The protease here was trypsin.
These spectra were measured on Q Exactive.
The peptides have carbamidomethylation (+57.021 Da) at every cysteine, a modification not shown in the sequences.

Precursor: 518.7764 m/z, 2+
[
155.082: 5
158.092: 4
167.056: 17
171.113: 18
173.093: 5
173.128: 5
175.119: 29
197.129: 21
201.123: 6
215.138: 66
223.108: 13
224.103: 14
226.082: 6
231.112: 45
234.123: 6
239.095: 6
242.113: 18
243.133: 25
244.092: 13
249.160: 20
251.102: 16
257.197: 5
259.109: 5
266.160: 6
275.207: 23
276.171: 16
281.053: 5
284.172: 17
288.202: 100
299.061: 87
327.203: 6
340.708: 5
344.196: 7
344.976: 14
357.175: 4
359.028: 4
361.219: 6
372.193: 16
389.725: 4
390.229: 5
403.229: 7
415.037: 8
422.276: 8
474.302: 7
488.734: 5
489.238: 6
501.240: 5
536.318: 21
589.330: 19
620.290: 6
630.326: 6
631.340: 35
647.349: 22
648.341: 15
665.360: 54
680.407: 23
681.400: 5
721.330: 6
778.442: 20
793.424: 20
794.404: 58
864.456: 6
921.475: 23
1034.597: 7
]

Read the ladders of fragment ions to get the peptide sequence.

The precursor is at m/z 518.7764, its charge is 2+, and its neutral mass is 1035.538 Da.

Start at 19.018 (water plus a proton) and follow the y series from the C-terminus:
y2 275.207: +256.189 = maybe K + K
y3 422.276: +147.069 = F
y4 536.318: +114.042 = N
y5 665.360: +129.042 = E
y6 778.442: +113.082 = L/I
Beyond the last y ion, up to the whole peptide (MH+): 258.10 = maybe E + E

b ions: N-terminus first, starting mass one proton (1.007):
b2 259.109: +258.102 = maybe E + E
b3 372.193: +113.084 = L/I
b4 501.240: +129.047 = E

Reading, N- to C-terminus: (258.102 Da)LENF(256.189 Da) (unresolved stretches are given as masses). Read L as L or I.

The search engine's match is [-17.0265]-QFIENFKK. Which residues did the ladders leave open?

258.102 Da is [-17.0265]-QF, whose residues add up to 258.100.
256.189 Da is KK, whose residues add up to 256.190.
Peptide mass: 1035.539 Da (calculated).

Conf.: 99%
Fragment matches:
mz,ion
275.207,y2 +KK
422.276,y3 +F
536.318,y4 +N
665.360,y5 +E
778.442,y6 +I
389.725,y6++
259.109,b2 +[-17.0265]-QF
372.193,b3 +I
501.240,b4 +E
257.197,y2-H2O
647.349,y5-H2O
648.341,y5-NH3
231.112,a2
344.196,a3
357.175,internal IEN